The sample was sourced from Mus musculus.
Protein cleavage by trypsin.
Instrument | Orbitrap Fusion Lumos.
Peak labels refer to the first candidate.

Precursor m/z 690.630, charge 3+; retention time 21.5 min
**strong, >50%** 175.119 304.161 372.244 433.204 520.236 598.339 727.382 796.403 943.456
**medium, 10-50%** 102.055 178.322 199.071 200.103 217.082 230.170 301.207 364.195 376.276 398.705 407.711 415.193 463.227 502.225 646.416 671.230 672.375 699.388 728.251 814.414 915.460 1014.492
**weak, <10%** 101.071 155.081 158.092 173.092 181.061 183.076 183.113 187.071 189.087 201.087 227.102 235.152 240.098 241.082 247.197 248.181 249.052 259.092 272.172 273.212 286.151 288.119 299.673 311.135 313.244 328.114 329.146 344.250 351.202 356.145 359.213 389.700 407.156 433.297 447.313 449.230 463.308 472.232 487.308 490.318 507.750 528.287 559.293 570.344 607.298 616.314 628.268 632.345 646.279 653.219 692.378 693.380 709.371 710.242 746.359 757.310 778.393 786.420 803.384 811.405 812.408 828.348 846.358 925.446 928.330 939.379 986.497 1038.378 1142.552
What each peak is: 175.12: y1 +R | 304.16: y2 +E | 433.20: y3 +E | 520.24: y4 +S | 671.23: y5 +C(triox) | 728.25: y6 +G | 928.33: y8 +AE | 301.21: b1 +(tmt)-A | 372.24: b2 +A | 598.34: b4 +PE | 727.38: b5 +E | 814.41: b6 +S | 943.46: b7 +E | 1014.49: b8 +A | 1142.55: b9 +Q | 158.09: y1-17 | 286.15: y2-18 | 415.19: y3-18 | 502.23: y4-18 | 653.22: y5-18 | 710.24: y6-18 | 1038.38: y9-18 | 709.37: b5-18 | 796.40: b6-18 | 925.45: b7-18 | 273.21: a1 | 344.25: a2 | 570.34: a4 | 699.39: a5 | 786.42: a6 | 915.46: a7 | 986.50: a8 | 173.09: int(EA-28) | 183.08: int(EA-18) | 187.07: int(EG) | 189.09: int(ES-28) | 199.07: int(ES-18) | 200.10: int(AQ) | 201.09: int(EA) | 217.08: int(ES) | 227.10: int(PE) | 241.08: int(EE-18) | 259.09: int(EE) | 288.12: int(SEA) | 311.14: int(EAQ-18) | 329.15: int(EAQ) | 356.15: int(PEE) | 101.07: Imm-Q | 102.06: Imm-E | 230.17: intact tag
Candidates, best first:
  (tmt)-AAPEESEAQAEGC(triox)SEER | good, 90%
PTMs: a TMT 6/10/11-plex tag on the N-terminus and trioxidation on C13
Chemical formula: C77[13C]4H129N22[15N]O38S
Calculated mass: 2068.8694 Da
Bond coverage: 14 of 16
From protein: H/ACA ribonucleoprotein complex subunit 2 (Nhp2, Q9CRB2)
Protein positions: 6-22
Species: Mus musculus
Neutral mass: 2068.868 Da